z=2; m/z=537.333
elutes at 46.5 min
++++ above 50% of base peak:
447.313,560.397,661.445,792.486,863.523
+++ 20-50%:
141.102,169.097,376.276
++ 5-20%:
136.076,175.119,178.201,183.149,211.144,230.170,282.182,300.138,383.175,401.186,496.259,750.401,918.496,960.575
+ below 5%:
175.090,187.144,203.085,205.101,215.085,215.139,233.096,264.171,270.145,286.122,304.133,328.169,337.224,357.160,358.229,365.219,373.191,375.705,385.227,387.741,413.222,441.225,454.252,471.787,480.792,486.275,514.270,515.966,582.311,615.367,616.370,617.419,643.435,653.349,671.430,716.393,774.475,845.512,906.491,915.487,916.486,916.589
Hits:
- IPAMTIAK(tmt) (99%)
Modified residues: a TMT 6/10/11-plex tag on K8; Chemical formula: C46[13C]4H89N10[15N]O12S; Organism: Mus musculus; Neutral mass: 1072.651 Da; Residues whose order the peaks leave open: none
Fragment matches: 447.31 y2; 661.45 y4; 560.40 y3; 792.49 y5; 863.52 y6; 169.10 internal PA; 376.28 y1; 141.10 internal PA-CO; 300.14 internal PAM; 211.14 b2; 230.17 intact tag; 282.18 b3; 401.19 internal PAMT; 183.15 a2; 960.58 y7; 496.26 b5-H2O; 774.48 y5-H2O; 845.51 y6-H2O; 304.13 internal AMT; 471.79 y7-H2O 2+; 514.27 b5; 233.10 internal MT; 643.44 y4-H2O; 286.12 internal AMT-H2O; 187.14 internal TI-CO; 486.28 a5; 385.23 a4; 413.22 b4; 387.74 y5-H2O 2+; 203.09 internal AM; 264.17 b3-H2O; 175.09 internal AM-CO; 215.14 internal TI; 205.10 internal MT-CO; 480.79 y7 2+; 215.09 internal MT-H2O

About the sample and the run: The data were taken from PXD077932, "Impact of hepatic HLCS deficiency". Sample: Mus musculus. Experimental condition: run type: fraction series; material: liver; genotype: Hlcs floxed; time: 24 h fasted; tmt mix: eGFP-injected control and iCre-injected Hlcs liver knockout; fraction: 4. Protein digestion was performed with trypsin. The measurements used Orbitrap Fusion Lumos as the mass spectrometer and HCD for fragmentation.